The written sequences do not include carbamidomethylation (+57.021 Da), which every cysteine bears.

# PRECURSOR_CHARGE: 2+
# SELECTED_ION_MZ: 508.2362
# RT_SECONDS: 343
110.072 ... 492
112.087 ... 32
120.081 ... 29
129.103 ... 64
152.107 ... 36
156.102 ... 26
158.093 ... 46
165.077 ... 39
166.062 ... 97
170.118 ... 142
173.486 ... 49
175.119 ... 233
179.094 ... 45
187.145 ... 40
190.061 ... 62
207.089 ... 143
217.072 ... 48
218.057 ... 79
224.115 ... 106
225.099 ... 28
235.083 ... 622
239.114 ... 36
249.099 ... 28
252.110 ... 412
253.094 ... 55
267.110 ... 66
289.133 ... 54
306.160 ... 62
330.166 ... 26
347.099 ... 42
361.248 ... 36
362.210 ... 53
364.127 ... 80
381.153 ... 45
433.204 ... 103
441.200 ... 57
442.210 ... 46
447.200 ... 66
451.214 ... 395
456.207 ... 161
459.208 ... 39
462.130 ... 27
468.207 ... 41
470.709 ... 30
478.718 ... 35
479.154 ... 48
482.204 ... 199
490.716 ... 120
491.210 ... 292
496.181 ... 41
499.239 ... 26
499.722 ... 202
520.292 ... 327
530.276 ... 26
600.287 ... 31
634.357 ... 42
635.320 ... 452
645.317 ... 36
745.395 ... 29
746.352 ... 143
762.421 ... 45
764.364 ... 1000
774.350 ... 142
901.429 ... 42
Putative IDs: {"NHEDK[+86.0368]MR": "90%"}
Chemical formula: C40H66N14O15S
Calculated mass: 1014.4553 Da
Explained intensity: 67%
Protein's organism: Mus musculus
Residues the ladder does not order: none
Peak assignments: y_1 (175.12), y_2 (306.16), y_3 (520.29), y_4 (635.32), y_5 (764.36), y_6 (901.43), y_6^2 (451.21), b_2 (252.11), b_3 (381.15), b_4 (496.18), y_1-17 (158.09), y_2-17 (289.13), y_5-18 (746.35), y_6-18^2 (442.21), b_2-17 (235.08), b_3-17 (364.13), b_4-17 (479.15), a_2 (224.12), precursor-17^2 (499.72), int. HE-28 (239.11), int. HE-18 (249.10), int. HE (267.11), int. DK[+86.0368] (330.17), int. EDK[+86.0368]-18 (441.20), int. EDK[+86.0368] (459.21), Imm-H (110.07), Imm-R-17 (112.09)

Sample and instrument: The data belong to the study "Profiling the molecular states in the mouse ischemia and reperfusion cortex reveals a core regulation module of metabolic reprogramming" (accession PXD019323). The sample material stems from Mus musculus. The peptides come from proteins digested with trypsin. Instrument: Q Exactive Plus, HCD.